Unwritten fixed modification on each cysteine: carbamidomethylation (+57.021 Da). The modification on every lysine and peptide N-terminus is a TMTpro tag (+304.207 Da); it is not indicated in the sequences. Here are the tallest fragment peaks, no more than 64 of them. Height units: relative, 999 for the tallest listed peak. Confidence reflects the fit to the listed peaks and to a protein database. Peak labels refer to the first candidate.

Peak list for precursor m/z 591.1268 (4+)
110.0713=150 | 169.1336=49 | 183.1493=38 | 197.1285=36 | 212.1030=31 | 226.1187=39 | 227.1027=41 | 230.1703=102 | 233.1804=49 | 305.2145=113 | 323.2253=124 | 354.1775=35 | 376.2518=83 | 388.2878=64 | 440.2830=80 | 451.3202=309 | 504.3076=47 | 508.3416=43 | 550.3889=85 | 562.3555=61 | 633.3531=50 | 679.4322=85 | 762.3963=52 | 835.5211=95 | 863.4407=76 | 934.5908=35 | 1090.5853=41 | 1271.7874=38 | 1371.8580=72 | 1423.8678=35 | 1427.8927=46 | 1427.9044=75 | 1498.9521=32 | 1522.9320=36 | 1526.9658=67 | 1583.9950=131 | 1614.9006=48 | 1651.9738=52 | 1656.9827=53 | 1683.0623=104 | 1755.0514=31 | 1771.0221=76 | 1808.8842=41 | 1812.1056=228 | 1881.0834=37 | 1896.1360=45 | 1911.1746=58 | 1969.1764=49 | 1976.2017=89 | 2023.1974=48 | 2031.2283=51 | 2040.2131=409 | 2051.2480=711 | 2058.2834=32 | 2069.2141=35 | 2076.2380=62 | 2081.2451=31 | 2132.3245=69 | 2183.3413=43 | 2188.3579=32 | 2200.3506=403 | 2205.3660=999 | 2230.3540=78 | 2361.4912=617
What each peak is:
2361.4912  parent
451.3202  y1
1812.1056  b8
1583.9950  b6
305.2145  cleaved tag
1683.0623  b7
835.5211  y5
679.4322  y3
550.3889  y2
1427.9044  b4
1526.9658  b5
1911.1746  b9
934.5908  y6
Putative IDs:
  KKEEVGVEVK - near certain
PTMs: only the fixed ones; Formula: C82[13C]28H189N17[15N]8O29; Theoretical neutral mass: 2360.4785 Da; Mass error: -0.2 ppm; Source protein: F-box only protein 21 (Predicted) (Fbxo21, A6J1M6); Position in protein: 487-496

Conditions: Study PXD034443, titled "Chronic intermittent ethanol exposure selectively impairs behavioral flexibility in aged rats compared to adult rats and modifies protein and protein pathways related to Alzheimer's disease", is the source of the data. The sample was obtained from Rattus norvegicus. The sample: material: hippocampus; time: young adult (8 weeks old at start); tmt mix: ethanol gavage and water gavage rats; fraction: 10. Enzyme: trypsin. The mass spectrometer was Q Exactive HF.